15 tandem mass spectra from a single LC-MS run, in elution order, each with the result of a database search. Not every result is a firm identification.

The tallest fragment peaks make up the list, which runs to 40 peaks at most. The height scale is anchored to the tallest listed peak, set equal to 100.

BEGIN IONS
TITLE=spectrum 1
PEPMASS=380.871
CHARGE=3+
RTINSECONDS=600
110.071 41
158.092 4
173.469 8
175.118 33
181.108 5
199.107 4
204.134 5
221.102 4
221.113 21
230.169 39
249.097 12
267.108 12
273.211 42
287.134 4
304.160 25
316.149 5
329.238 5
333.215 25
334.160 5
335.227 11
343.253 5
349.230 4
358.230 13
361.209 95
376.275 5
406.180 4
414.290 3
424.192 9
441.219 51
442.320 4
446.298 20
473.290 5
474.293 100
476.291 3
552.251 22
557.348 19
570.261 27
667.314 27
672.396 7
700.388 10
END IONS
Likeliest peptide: (tmt)-MLPEHER
Posterior probability: 0.99
Fragment matches:
110.071	H immonium
158.092	y1-NH3
175.118	y1
221.113	y3(2+)
230.169	intact tag
249.097	int(EH-H2O)
267.108	int(EH)
287.134	y2-NH3
304.160	y2
333.215	a1
334.160	y5(2+)
361.209	b1
424.192	y3-NH3
441.219	y3
446.298	a2
474.293	b2
552.251	y4-H2O
570.261	y4
667.314	y5
672.396	a4
700.388	b4

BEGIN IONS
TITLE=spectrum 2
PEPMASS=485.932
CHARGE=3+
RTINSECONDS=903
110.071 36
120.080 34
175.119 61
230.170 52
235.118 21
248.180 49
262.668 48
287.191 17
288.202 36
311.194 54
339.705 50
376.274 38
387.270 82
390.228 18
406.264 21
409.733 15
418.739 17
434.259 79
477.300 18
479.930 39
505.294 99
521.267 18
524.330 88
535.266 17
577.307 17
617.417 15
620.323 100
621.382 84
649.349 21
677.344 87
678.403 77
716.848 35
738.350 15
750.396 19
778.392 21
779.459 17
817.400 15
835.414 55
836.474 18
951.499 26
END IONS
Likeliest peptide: (tmt)-TAM(ox)AGTNLYIR
Posterior probability: 0.80
Lower-ranked matches: none of these (confidence 0.20)
Fragment matches:
175.119	y1
230.170	intact tag
288.202	y2
339.705	y5(2+)
390.228	y6(2+)
409.733	y7-H2O(2+)
418.739	y7(2+)
479.930	p-H2O(3+)
620.323	b4
677.344	b5
678.403	y5
778.392	b6
836.474	y7

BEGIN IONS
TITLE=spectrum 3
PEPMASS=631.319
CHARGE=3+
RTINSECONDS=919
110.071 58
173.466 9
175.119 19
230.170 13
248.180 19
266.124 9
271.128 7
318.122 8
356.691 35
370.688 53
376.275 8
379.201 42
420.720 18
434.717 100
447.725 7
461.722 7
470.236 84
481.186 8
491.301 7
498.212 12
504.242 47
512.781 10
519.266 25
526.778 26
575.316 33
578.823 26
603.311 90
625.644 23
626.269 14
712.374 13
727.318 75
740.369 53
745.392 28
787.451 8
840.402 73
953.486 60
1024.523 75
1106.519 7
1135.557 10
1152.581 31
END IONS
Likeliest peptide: (tmt)-NC(cam)VHQALLTQYC(cam)R
Posterior probability: 0.99
Fragment matches:
110.071	H immonium
175.119	y1
230.170	intact tag
266.124	int(HQ)
318.122	y2-NH3
370.688	b4(2+)
434.717	b5(2+)
461.722	b6-NH3(2+)
470.236	b6(2+)
481.186	y3-NH3
498.212	y3
504.242	b2
526.778	b7(2+)
575.316	a3
603.311	b3
625.644	p-NH3(3+)
626.269	y4
712.374	a4
727.318	y5
740.369	b4
840.402	y6
953.486	y7
1024.523	y8
1135.557	y9-NH3
1152.581	y9

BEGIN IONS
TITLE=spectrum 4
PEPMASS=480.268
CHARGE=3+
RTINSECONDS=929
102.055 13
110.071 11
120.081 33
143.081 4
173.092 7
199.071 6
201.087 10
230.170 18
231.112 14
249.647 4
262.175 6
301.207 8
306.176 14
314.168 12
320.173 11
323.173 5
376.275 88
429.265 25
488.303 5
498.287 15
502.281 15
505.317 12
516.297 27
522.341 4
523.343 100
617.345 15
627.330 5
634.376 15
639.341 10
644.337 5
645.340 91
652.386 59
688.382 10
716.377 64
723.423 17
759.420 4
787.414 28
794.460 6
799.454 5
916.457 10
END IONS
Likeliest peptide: (tmt)-AQSEAAEFK(tmt)
Posterior probability: 0.99
Fragment matches:
102.055	E immonium
120.081	F immonium
143.081	int(AA)
173.092	int(EA-CO)
201.087	int(EA)
230.170	intact tag
262.175	y2(2+)
301.207	b1
376.275	y1
429.265	b2
488.303	a3
498.287	b3-H2O
516.297	b3
523.343	y2
617.345	a4
627.330	b4-H2O
634.376	y3-H2O
645.340	b4
652.386	y3
688.382	a5
716.377	b5
723.423	y4
759.420	a6
787.414	b6
794.460	y5
916.457	b7

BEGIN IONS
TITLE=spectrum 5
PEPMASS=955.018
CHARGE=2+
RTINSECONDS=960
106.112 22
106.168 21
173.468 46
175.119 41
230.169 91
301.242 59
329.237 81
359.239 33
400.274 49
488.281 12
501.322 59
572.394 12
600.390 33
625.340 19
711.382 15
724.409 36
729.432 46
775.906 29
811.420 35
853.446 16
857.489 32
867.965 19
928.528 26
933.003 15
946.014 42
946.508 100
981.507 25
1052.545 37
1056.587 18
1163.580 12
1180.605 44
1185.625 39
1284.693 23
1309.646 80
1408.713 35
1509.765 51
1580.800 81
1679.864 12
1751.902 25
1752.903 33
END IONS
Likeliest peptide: (tmt)-VATVEQAQEVHEAIR
Posterior probability: 0.99
Fragment matches:
175.119	y1
230.169	intact tag
301.242	a1
329.237	b1
359.239	y3
400.274	b2
488.281	y4
501.322	b3
572.394	a4
600.390	b4
625.340	y5
711.382	b11(2+)
724.409	y6
729.432	b5
775.906	b12(2+)
811.420	b13(2+)
853.446	y7
857.489	b6
867.965	b14(2+)
928.528	b7
946.014	p-H2O(2+)
946.508	p-NH3(2+)
981.507	y8
1052.545	y9
1056.587	b8
1163.580	y10-NH3
1180.605	y10
1185.625	b9
1284.693	b10
1309.646	y11
1408.713	y12
1509.765	y13
1580.800	y14

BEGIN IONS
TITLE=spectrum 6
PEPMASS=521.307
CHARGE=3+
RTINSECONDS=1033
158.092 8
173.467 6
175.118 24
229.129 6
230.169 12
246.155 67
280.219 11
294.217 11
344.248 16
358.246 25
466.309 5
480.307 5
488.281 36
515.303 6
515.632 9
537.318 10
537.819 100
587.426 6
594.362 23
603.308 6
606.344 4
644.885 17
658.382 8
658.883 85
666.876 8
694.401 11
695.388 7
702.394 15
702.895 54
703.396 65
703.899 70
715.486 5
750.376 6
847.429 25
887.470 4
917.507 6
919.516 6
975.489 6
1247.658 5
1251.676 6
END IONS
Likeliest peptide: (tmt)-K(tmt)QPFDLEAR
Posterior probability: 0.99
Fragment matches:
158.092	y1-NH3
175.118	y1
229.129	y2-NH3
230.169	intact tag
246.155	y2
294.217	b1(2+)
358.246	b2(2+)
480.307	b4(2+)
488.281	y4
515.303	p-H2O(3+)
515.632	p-NH3(3+)
537.819	b5(2+)
587.426	b1
594.362	b6(2+)
603.308	y5
658.883	b7(2+)
694.401	b8(2+)
715.486	b2
750.376	y6
847.429	y7
975.489	y8

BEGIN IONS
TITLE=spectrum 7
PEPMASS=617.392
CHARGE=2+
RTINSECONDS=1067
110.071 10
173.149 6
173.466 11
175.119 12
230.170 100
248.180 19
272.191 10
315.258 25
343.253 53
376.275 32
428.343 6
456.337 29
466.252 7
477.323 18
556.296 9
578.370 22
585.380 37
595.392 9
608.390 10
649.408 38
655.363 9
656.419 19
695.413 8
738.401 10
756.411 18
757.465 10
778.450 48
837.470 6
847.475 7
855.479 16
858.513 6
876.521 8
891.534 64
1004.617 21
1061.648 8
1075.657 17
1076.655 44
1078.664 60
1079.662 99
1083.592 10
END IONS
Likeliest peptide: (tmt)-LIEATTK(tmt)
Posterior probability: 0.99
Fragment matches:
230.170	intact tag
315.258	a1
343.253	b1
376.275	y1
428.343	a2
456.337	b2
477.323	y2
578.370	y3
585.380	b3
608.390	p-H2O(2+)
649.408	y4
656.419	b4
757.465	b5
778.450	y5
858.513	b6
891.534	y6

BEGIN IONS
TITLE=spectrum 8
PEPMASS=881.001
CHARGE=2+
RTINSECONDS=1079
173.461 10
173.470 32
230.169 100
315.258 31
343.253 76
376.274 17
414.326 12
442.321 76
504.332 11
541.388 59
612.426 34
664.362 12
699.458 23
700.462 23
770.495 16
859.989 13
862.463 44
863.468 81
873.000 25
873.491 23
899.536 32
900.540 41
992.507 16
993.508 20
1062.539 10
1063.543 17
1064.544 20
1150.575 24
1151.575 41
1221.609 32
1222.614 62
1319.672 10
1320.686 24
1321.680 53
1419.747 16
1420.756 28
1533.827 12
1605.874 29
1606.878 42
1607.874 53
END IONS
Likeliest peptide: (tmt)-LVVASAEPTC(cam)QK(tmt)
Posterior probability: 0.99
Fragment matches:
230.169	intact tag
315.258	a1
343.253	b1
376.274	y1
414.326	a2
442.321	b2
504.332	y2
541.388	b3
612.426	b4
664.362	y3
699.458	b5
770.495	b6
862.463	y5
899.536	b7
1062.539	y7
1319.672	y10

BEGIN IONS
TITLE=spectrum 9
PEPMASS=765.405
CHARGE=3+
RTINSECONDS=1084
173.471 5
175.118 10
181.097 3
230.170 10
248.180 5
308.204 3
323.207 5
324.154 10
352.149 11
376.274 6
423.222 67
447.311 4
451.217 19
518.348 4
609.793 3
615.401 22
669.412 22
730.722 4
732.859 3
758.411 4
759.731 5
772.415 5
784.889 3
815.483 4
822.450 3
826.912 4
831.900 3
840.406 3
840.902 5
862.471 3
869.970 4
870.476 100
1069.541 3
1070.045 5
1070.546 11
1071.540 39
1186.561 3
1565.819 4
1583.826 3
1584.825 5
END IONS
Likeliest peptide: (tmt)-EMVRPC(cam)SEVFSQPAAK(tmt)
Posterior probability: 0.90
Fragment matches:
230.170	intact tag
308.204	y4(2+)
376.274	y1
447.311	y2
518.348	y3
609.793	b8(2+)
615.401	y4
732.859	b10(2+)
759.731	p-NH3(3+)
840.406	b12(2+)
840.902	b12(2+)+i

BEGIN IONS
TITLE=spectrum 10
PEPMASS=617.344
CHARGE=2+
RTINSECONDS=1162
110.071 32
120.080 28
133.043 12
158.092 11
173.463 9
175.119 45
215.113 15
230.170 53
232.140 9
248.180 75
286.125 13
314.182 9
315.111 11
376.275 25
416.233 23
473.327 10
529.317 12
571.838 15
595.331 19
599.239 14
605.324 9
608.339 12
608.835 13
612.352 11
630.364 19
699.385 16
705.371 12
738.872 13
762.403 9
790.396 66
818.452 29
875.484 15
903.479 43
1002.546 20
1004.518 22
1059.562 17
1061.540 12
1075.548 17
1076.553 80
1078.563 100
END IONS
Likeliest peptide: (tmt)-GELTC(cam)IVGR
Posterior probability: 0.99
Fragment matches:
133.043	C(cam) immonium
158.092	y1-NH3
175.119	y1
215.113	y2-NH3
230.170	intact tag
232.140	y2
314.182	y3-NH3
416.233	b2
529.317	b3
608.339	p-H2O(2+)
608.835	p-NH3(2+)
612.352	b4-H2O
630.364	b4
705.371	y6
762.403	a5
790.396	b5
818.452	y7
875.484	a6
903.479	b6
1002.546	b7
1059.562	b8

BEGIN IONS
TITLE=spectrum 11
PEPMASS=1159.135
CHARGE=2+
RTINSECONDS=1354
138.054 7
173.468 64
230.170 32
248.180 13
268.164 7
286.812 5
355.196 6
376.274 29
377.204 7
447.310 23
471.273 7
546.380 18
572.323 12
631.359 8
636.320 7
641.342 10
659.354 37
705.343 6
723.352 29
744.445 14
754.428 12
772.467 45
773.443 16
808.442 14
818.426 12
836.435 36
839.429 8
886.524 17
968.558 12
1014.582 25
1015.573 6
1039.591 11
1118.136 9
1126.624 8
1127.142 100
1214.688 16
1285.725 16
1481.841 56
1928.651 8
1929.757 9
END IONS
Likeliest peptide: (tmt)-M(ox)ASTSIPVASLGANPEVAK(tmt)
Posterior probability: 0.90
Fragment matches:
230.170	intact tag
268.164	int(PVA)
355.196	int(PVAS)
376.274	y1
377.204	b1
447.310	y2
471.273	b3-CH4SO
546.380	y3
572.323	b4-CH4SO
636.320	b4
659.354	b5-CH4SO
705.343	b5-H2O
723.352	b5
772.467	y5
808.442	a6
818.426	b6-H2O
836.435	b6
886.524	y6
968.558	b8-CH4SO
1014.582	y8
1039.591	b9-CH4SO
1126.624	b10-CH4SO
1127.142	p-CH4SO(2+)
1214.688	y10
1285.725	y11
1481.841	y13

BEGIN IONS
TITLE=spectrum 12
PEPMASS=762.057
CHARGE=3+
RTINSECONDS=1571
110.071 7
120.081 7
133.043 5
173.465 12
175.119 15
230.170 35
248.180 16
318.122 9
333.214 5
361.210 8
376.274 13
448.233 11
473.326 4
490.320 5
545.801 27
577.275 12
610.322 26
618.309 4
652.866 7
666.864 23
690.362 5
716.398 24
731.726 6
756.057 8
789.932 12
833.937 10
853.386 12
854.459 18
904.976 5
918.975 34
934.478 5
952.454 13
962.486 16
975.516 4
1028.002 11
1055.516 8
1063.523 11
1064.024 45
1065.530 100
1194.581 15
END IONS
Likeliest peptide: (tmt)-MGAEK(tmt)DEIVFEEIC(cam)R
Posterior probability: 0.99
Fragment matches:
120.081	F immonium
133.043	C(cam) immonium
175.119	y1
230.170	intact tag
318.122	y2-NH3
333.214	a1
361.210	b1
448.233	y3
545.801	b6(2+)
577.275	y4
610.322	b7(2+)
618.309	b4
666.864	b8(2+)
716.398	b9(2+)
756.057	p-H2O(3+)
789.932	b10(2+)
833.937	y11(2+)
853.386	y6
854.459	b11(2+)
918.975	b12(2+)
952.454	y7
962.486	y14(2+)
975.516	b13(2+)
1065.530	y8
1194.581	y9

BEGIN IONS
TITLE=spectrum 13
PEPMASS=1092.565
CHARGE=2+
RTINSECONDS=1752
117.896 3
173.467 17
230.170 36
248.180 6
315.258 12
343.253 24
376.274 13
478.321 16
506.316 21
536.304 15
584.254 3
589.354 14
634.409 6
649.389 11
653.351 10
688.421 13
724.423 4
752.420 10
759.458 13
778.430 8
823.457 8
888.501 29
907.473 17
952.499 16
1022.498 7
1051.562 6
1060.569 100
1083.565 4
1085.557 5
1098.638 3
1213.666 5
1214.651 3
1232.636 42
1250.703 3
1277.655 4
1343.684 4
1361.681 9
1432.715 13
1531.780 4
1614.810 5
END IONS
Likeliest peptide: (tmt)-LYM(ox)VAEPLDEELC(cam)K(tmt)
Posterior probability: 0.99
Fragment matches:
230.170	intact tag
315.258	a1
343.253	b1
376.274	y1
478.321	a2
506.316	b2
536.304	y2
584.254	int(PLDEE)
589.354	b3-CH4SO
649.389	y3
653.351	b3
688.421	b4-CH4SO
724.423	a4
752.420	b4
759.458	b5-CH4SO
778.430	y4
823.457	b5
888.501	b6-CH4SO
907.473	y5
952.499	b6
1022.498	y6
1060.569	p-CH4SO(2+)
1083.565	p-H2O(2+)
1098.638	b8-CH4SO
1213.666	b9-CH4SO
1232.636	y8
1277.655	b9
1361.681	y9
1432.715	y10
1531.780	y11
1614.810	y12-CH4SO

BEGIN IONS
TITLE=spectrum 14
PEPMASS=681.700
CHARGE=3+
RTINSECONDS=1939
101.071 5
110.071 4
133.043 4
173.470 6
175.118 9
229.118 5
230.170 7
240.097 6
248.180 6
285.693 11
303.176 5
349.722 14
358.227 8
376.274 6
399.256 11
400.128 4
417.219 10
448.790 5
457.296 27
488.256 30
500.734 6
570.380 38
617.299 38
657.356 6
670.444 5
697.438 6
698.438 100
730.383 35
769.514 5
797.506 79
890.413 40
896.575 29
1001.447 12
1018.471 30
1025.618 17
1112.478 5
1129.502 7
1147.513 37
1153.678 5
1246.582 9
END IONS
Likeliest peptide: (tmt)-QVLQVVEQC(cam)LEANQR
Posterior probability: 0.99
Fragment matches:
101.071	Q immonium
133.043	C(cam) immonium
175.118	y1
229.118	int(VE)
230.170	intact tag
303.176	y2
358.227	b1
417.219	y3
457.296	b2
488.256	y4
500.734	y8-H2O(2+)
570.380	b3
617.299	y5
670.444	a4
698.438	b4
730.383	y6
769.514	a5
797.506	b5
890.413	y7
896.575	b6
1001.447	y8-NH3
1018.471	y8
1025.618	b7
1129.502	y9-H2O
1147.513	y9
1153.678	b8
1246.582	y10

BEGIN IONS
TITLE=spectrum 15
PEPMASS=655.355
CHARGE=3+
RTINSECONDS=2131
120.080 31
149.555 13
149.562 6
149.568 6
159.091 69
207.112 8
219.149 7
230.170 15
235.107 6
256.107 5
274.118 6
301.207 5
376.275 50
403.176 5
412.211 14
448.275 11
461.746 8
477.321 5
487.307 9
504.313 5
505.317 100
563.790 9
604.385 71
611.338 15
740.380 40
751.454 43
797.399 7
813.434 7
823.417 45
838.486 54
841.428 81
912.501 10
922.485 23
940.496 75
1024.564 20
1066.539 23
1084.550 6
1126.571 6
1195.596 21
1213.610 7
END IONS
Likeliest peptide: (tmt)-AFYETVWSFVEK(tmt)
Posterior probability: 0.99
Fragment matches:
120.080	F immonium
159.091	W immonium
207.112	int(SF-CO)
230.170	intact tag
235.107	int(SF)
256.107	int(WS-H2O)
274.118	int(WS)
301.207	b1
376.275	y1
448.275	b2
487.307	y2-H2O
505.317	y2
604.385	y3
611.338	b3
740.380	b4
751.454	y4
813.434	a5
823.417	b5-H2O
838.486	y5
841.428	b5
912.501	a6
922.485	b6-H2O
940.496	b6
1024.564	y6
1126.571	b7
1195.596	b8-H2O
1213.610	b8

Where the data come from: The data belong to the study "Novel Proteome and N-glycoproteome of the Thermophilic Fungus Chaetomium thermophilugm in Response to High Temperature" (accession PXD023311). Material from Thermochaetoides thermophila was analysed. Experimental condition: strain: CGMCC 3.17990; material: mycelium; medium: CCM medium; time: 3 days growth; temperature: 30, 50 and 55 °C mixed in one TMT set; fraction: 8. Digested with trypsin. Instrument used: Q Exactive Plus. Fragmentation used: HCD.